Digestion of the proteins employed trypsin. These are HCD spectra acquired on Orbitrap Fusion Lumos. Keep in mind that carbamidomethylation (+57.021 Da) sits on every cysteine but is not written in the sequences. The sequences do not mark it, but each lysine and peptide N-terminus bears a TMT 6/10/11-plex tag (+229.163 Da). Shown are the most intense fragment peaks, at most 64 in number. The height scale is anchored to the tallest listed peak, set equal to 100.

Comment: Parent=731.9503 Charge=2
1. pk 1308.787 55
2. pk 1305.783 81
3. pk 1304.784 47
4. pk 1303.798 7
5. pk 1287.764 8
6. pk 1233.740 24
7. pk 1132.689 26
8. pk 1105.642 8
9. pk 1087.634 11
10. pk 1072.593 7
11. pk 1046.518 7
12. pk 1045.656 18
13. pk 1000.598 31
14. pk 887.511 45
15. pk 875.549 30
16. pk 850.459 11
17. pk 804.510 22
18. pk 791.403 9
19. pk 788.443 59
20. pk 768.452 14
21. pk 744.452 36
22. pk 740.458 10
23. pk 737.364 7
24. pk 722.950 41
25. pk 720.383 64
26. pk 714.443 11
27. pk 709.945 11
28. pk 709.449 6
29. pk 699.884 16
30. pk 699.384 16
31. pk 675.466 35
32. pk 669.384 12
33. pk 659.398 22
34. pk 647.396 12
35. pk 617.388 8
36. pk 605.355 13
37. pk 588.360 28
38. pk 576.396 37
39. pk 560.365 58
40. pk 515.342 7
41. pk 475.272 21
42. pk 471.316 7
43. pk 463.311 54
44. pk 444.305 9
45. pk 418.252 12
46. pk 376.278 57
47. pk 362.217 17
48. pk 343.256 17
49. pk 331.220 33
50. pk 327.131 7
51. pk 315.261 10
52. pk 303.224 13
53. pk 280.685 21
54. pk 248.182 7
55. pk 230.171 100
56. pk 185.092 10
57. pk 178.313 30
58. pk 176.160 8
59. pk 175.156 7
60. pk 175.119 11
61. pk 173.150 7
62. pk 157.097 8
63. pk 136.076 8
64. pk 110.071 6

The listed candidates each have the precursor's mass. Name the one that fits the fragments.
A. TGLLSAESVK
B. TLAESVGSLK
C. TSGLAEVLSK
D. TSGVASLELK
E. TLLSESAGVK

Candidate C: TSGLAEVLSK.

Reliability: very high, 99%
Peak identities:
y1 376.278
y2 463.311
y3 576.396
y4 675.466
y5 804.510
y6 875.549
y8 1045.656
y9 1132.689
b1 331.220
b2 418.252
b3 475.272
b4 588.360
b5 659.398
b6 788.443
b7 887.511
b8 1000.598
b9 1087.634
a1 303.224
a4 560.365
precursor-18^2 722.950
intact tag 230.171